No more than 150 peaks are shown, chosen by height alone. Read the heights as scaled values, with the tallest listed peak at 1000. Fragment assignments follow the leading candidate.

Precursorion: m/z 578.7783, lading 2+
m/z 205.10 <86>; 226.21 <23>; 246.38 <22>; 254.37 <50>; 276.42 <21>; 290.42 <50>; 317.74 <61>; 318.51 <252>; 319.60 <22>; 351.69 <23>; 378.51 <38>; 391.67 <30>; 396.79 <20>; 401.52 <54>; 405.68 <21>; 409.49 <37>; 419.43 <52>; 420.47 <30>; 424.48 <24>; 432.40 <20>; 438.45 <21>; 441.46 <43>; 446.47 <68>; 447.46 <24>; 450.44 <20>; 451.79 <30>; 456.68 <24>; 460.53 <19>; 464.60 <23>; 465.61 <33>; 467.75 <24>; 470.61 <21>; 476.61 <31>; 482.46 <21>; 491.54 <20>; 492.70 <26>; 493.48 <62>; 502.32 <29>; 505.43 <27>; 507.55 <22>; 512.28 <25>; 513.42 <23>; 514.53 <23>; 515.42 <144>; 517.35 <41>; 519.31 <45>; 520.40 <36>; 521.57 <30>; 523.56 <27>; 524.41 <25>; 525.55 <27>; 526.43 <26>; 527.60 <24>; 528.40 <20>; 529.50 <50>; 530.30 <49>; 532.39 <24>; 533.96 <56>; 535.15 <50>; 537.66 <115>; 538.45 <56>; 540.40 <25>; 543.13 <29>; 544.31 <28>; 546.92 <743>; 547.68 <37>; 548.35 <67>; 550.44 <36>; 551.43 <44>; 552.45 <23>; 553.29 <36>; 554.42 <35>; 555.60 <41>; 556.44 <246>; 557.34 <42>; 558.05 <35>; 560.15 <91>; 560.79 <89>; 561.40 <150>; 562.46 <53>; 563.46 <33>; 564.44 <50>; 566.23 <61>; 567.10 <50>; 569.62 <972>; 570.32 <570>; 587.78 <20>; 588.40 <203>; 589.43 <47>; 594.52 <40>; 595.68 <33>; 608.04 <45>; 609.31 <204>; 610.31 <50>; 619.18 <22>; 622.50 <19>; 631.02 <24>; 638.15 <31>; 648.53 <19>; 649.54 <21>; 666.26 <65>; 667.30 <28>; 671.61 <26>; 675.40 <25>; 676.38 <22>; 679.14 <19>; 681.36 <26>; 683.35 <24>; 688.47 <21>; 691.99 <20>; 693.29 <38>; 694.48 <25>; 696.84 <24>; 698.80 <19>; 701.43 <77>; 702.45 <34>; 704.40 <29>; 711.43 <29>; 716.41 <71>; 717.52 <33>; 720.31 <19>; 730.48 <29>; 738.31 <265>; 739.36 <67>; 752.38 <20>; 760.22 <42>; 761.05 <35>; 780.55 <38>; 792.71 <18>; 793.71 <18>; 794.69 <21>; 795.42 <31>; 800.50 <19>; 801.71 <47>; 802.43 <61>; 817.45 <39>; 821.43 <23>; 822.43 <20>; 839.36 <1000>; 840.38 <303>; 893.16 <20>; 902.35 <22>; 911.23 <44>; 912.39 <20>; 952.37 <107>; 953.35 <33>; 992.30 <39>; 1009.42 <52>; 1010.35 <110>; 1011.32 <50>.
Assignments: y5 = 609.31, y6 +E = 738.31, y7 +T = 839.36, y8 +L = 952.37, b2 +M[+15.9949]G = 205.10, b9 = 1010.35, precursor-H2O++ = 569.62, y5 13C = 610.31, y6 13C = 739.36, y8 13C = 953.35, b9 13C = 1011.32
Match: M[+15.9949]GLTEYEAVK
P(correct): 0.99
Theoretical neutral mass: 1155.5482 Da
Explained intensity: 29%
Neutral mass: 1155.542 Da

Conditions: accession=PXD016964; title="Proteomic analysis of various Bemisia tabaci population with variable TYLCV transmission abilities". Organism of origin: Bemisia tabaci. Experimental condition: material: whole adult insects; medium: cotton seedlings. Digestion: trypsin. MS/MS acquired on LTQ Orbitrap Velos. MS2 resolution: low (0.5 m/z tolerance).